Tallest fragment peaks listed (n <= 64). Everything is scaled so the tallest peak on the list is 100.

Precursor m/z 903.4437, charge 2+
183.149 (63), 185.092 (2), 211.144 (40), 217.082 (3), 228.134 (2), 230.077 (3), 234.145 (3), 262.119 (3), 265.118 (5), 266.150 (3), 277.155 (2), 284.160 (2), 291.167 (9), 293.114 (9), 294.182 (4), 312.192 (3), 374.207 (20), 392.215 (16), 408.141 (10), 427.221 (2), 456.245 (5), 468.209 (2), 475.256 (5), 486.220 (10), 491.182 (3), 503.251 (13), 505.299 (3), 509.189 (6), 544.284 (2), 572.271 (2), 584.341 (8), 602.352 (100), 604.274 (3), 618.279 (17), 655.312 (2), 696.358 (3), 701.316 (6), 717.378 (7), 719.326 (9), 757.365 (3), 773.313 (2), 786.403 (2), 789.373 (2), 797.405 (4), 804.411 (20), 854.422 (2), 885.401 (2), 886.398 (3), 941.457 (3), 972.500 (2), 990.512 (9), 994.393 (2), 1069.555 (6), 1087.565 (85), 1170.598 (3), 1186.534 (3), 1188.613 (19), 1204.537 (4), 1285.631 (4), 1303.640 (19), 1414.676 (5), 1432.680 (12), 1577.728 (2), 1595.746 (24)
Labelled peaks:
  234.145 y2
  291.167 y3
  392.215 y4
  505.299 y5
  602.352 y6
  717.378 y7
  804.411 y8
  990.512 y10
  1087.565 y11
  544.284 y11++
  1188.613 y12
  1303.640 y13
  1432.680 y14
  1595.746 y15
  211.144 b2
  374.207 b3
  503.251 b4
  618.279 b5
  719.326 b6
  1204.537 b11
  1414.676 b13
  584.341 y6-H2O
  786.403 y8-H2O
  972.500 y10-H2O
  1069.555 y11-H2O
  1170.598 y12-H2O
  1285.631 y13-H2O
  1577.728 y15-H2O
  789.373 y15-H2O++
  701.316 b6-H2O
  885.401 b8-H2O
  1186.534 b11-H2O
  183.149 a2
  475.256 a4
  185.092 internal PS
  217.082 internal DT
  265.118 internal YE-CO
  266.150 internal PSV-H2O
  277.155 internal IY
  284.160 internal PSV
  293.114 internal YE
  294.182 internal PLT-H2O
  312.192 internal PLT
  408.141 internal YED
  427.221 internal DPLT
  456.245 internal PLTGS
  486.220 internal PSVSD
  509.189 internal YEDT
Potential peptides:
  PIYEDTPSVSDPLTGSK (prob. 99%)
PTMs: none
Theoretical neutral mass: 1804.8731 Da
Precursor error: -0.1 ppm
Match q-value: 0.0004
Source protein: Coatomer subunit alpha (COP1, P53622)
Protein positions: 1156-1172
Taxon: Saccharomyces cerevisiae
Observed mass: 1804.873 Da
Order not fixed by the main ion series: P1-I2, S8-V9, S16-K17

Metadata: The sample derives from Saccharomyces cerevisiae. Experimental condition: material: affinity pull-down eluate. The protease used was trypsin. Data were collected on Orbitrap Fusion Lumos. The peak lists were processed by MaxQuant, which moves fragments of known charge to their 1+ m/z.